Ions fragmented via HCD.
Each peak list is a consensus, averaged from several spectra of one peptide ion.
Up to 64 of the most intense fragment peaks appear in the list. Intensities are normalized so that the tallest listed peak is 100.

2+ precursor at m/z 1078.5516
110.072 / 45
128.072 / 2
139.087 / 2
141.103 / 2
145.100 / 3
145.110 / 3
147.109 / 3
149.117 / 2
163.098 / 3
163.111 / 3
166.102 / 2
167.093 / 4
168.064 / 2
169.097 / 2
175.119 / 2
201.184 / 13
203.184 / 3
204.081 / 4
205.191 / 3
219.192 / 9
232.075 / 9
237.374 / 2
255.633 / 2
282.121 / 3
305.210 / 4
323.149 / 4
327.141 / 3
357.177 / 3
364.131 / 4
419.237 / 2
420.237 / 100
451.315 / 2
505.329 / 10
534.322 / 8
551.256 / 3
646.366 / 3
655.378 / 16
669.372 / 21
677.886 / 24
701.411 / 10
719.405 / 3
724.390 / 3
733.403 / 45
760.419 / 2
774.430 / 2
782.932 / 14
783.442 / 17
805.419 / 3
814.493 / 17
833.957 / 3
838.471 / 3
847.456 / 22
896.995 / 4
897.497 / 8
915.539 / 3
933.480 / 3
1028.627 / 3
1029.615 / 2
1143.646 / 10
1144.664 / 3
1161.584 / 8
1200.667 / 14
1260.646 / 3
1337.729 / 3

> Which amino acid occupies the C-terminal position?
N, that is, asparagine.

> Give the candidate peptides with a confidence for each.
#1 [iTRAQ8plex]-DLPAITLDGHQVEVC[Carbamidomethyl]AN, 99%

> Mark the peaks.
imm H 110.072
internal PA-CO 141.103
internal PA 169.097
internal C[Carbamidomethyl]A-CO 204.081
internal C[Carbamidomethyl]A 232.075
whole tag 305.210
internal GHQ 323.149
internal QVE 357.177
y3 364.131
b1 420.237
a2 505.329
b10++ 669.372
b4 701.411
b11-H2O++ 724.390
b11++ 733.403
b12-NH3++ 774.430
b12++ 782.932
b12++ iso1 783.442
b5 814.493
b13++ 847.456
b14++ 896.995
b14++ iso1 897.497
b6 915.539
b7 1028.627
b7 iso1 1029.615
b8 1143.646
b8 iso1 1144.664
b9 1200.667
b10 1337.729